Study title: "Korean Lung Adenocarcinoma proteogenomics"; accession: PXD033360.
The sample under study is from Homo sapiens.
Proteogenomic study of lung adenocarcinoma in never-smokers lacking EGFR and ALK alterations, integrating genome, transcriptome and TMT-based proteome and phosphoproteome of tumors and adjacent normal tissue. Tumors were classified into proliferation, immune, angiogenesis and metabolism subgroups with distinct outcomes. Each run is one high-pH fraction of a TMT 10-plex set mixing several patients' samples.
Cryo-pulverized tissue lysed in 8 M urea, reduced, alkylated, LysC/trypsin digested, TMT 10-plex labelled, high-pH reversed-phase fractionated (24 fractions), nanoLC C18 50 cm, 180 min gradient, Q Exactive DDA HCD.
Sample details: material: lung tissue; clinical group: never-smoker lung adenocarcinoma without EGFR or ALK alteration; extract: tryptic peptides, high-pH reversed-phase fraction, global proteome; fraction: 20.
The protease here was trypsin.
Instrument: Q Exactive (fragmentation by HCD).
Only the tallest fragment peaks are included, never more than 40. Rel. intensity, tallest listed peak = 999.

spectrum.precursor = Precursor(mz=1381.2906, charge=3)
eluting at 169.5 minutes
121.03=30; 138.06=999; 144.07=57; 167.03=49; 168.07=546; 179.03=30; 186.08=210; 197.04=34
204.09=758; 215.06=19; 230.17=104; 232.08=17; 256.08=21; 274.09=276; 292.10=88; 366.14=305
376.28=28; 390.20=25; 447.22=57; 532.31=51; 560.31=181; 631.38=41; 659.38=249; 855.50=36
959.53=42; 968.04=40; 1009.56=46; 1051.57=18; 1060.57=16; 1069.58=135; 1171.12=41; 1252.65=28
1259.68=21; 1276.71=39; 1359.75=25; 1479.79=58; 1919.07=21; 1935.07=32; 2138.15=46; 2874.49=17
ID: [TMT6plex]-C[Carbamidomethyl]GLVPVLAENYN[Glycan:HexNAc4Hex5NeuAc2]K[TMT6plex] selected as M+2 (high)
Explained intensity: 90% | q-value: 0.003 | From protein: Serotransferrin (TF, P02787)
Annotation: 138.06 oxonium HexNAc fragment, 144.07 oxonium HexNAc fragment, 168.07 oxonium HexNAc-2H2O, 186.08 oxonium HexNAc-H2O, 204.09 oxonium HexNAc, 230.17 whole tag, 274.09 oxonium NeuAc-H2O, 292.10 oxonium NeuAc, 366.14 oxonium HexHexNAc, 376.28 y1, 390.20 b1, 447.22 b2, 532.31 a3, 560.31 b3, 631.38 a4, 659.38 b4, 855.50 b6, 968.04 Y0(2+), 1069.58 Y1(2+), 1171.12 Y2(2+), 1259.68 y9-NH3, 1276.71 y9, 1935.07 Y0, 2138.15 Y1